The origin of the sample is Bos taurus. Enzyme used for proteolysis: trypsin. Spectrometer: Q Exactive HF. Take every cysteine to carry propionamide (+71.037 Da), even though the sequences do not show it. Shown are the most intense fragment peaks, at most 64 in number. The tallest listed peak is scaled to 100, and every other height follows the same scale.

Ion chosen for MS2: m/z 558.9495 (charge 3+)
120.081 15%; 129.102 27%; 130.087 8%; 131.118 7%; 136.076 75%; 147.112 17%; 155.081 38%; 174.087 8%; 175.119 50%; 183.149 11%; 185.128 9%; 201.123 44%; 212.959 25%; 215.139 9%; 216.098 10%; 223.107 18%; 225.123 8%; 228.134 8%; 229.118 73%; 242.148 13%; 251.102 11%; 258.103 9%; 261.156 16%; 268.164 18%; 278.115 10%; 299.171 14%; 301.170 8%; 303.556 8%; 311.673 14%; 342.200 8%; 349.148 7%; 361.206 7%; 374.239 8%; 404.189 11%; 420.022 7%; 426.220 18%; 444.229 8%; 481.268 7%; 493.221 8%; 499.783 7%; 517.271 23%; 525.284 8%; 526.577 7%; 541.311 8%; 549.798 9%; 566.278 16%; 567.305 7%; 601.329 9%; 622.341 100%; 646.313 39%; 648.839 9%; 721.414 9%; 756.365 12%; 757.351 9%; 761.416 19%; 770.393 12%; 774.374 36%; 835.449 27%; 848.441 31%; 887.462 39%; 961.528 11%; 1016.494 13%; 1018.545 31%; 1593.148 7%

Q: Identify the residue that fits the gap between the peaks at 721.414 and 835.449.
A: The peaks are 114.035 apart, matching asparagine (N) with residue mass 114.043.

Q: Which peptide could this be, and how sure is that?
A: YSQYNALNVPVHNR
Estimated probability: 0.99
Not ruled out: none

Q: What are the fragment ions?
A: y1 at 175.12; y3 at 426.22; y4 at 525.28; y5 at 622.34; y5++ at 311.67; y6 at 721.41; y6++ at 361.21; y7 at 835.45; y10++ at 567.31; y11++ at 648.84; b2 at 251.10; a2 at 223.11; internal NAL at 299.17; internal YNA at 349.15; Y immonium at 136.08
Probably co-isolated: VELQELNDR/2 at m/z 558.29, with b2 at 229.12; b3 at 342.20; y3 at 404.19; y4 at 517.27; y5 at 646.31; y6 at 774.37; y8 at 1016.49